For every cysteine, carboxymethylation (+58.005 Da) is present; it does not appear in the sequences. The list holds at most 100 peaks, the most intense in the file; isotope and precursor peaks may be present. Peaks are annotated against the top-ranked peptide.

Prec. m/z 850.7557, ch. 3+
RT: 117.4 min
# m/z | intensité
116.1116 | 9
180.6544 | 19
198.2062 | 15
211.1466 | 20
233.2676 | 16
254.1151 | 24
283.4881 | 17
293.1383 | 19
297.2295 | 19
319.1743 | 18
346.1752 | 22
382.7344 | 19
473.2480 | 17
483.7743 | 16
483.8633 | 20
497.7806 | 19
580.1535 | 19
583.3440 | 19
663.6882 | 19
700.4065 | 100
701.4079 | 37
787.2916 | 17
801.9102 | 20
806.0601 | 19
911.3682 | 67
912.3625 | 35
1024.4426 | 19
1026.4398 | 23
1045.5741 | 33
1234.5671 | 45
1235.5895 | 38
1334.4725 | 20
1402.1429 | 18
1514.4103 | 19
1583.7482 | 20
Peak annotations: 319.1743 (y3+ +GSR) | 911.3682 (y8+) | 1024.4426 (y9+ +L) | 1234.5671 (y11+ +PL) | 700.4065 (b8+) | 1045.5741 (b11+ +PFT) | 346.1752 (int. PFT) | 701.4079 (b8+ isotope)
Interpretation: KGVSASAVPFTPSSPLLSCSQEGSR (90%)
Mods: only the fixed ones
Theoretical neutral mass: 2549.2432 Da
Mass error: +0.8 ppm
Cleavages seen: 6 of 24
Neutral mass: 2549.245 Da
Order not fixed by the main ion series: K1-V8, P9-T11, P12-S14, P15-L16, S18-E22, G23-R25

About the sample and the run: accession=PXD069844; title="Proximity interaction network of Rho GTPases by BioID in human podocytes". The analysed material came from Homo sapiens. Sample conditions: material: immortalized podocytes, streptavidin pulldown; treatment: BioID bait Cdc42; genotype: nucleotide-free mutant. Digestion was done with trypsin. Spectra were acquired on Orbitrap Fusion.